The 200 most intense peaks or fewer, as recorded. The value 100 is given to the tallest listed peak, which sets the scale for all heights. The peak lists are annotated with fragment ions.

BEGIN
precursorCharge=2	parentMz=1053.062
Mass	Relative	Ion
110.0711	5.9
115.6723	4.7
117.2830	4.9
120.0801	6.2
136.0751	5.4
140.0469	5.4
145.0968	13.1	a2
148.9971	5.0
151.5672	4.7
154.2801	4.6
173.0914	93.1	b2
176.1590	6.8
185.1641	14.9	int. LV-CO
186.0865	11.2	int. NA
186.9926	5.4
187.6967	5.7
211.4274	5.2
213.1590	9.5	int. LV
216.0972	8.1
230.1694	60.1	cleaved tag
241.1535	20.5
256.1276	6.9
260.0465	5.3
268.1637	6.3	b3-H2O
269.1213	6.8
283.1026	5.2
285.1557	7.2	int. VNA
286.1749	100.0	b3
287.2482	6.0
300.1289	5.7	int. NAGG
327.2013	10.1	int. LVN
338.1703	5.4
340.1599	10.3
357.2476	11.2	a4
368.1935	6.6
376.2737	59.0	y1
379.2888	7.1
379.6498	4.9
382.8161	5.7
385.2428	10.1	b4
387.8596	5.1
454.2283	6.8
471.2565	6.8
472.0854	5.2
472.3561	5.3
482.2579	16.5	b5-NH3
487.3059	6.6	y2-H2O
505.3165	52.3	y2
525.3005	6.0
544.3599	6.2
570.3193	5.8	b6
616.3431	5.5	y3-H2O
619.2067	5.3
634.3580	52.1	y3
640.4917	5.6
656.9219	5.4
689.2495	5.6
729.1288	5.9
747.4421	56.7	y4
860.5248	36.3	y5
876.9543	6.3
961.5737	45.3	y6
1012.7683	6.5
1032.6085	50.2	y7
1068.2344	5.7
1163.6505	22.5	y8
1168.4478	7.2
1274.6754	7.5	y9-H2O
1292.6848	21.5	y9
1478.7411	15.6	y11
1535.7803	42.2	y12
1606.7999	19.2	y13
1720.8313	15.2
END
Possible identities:
  TALVNAGGEEMATLLEEK[TMT6plex] (0.90)
Chemical formula: C87[13C]4H154N21[15N]O32S | Calculated monoisotopic mass: 2104.0925 Da | Bond coverage: 15 of 17 | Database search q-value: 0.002 | Protein: Lamin (NEMVEDRAFT_v1g170348, A7SGD1) | Taxon: Nematostella vectensis | Observed mass: 2104.109 Da

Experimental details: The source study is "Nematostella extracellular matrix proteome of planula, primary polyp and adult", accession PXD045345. This one is from Nematostella vectensis. Experimental condition: material: decellularized mesoglea (extracellular matrix). Cleaved with trypsin. The peptides were measured on Q Exactive.